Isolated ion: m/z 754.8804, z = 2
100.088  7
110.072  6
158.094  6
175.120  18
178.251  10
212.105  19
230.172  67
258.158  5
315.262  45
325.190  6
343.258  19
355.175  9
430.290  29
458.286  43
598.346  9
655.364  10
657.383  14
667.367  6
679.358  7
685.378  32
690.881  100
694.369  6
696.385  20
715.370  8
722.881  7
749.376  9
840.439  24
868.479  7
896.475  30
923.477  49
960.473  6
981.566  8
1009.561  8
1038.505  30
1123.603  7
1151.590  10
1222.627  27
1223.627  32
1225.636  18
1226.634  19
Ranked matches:
  (+229.16)-IDM(+15.99)GSPNINM(+15.99)R - 99%
Formula: C58[13C]4H106N17[15N]O21S2; Theoretical neutral mass: 1507.7326 Da; Precursor error: +9.0 ppm; Share of listed intensity explained: 49%; Bond coverage: 5 of 10; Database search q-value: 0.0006; Protein: Glutamine--tRNA ligase (glnS, B8G0E0); Protein's organism: Desulfitobacterium hafniense; Stretches of unproven order: M3-S5, P6-N7, I8-M10
Fragment matches:
230.172	cleaved tag
315.262	a(1)
458.286	b(2)
685.378	b(5)-CH4SO
896.475	b(7)-CH4SO
430.290	a(2)
840.439	y(8)-CH4SO
696.385	y(6)-CH4SO
343.258	b(1)
175.120	y(1)
749.376	b(5)
598.346	b(4)-CH4SO
1009.561	b(8)-CH4SO
722.881	p-CH4SO²⁺
1123.603	b(9)-CH4SO
960.473	b(7)
325.190	PNI internal
158.094	y(1)-NH3
258.158	y(2)-CH4SO

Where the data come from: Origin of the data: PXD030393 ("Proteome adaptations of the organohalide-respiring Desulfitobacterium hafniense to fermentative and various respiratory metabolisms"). The biological source of the sample is Desulfitobacterium hafniense DCB-2. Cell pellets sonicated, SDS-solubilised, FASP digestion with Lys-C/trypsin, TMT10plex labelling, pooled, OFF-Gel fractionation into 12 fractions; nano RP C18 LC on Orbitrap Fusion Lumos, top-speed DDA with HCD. The sample: strain: DCB-2; material: cells; extract: OFF-Gel peptide fraction; fraction: 07. The protease used was trypsin. The spectra come from Orbitrap Fusion Lumos, and fragmentation was by HCD.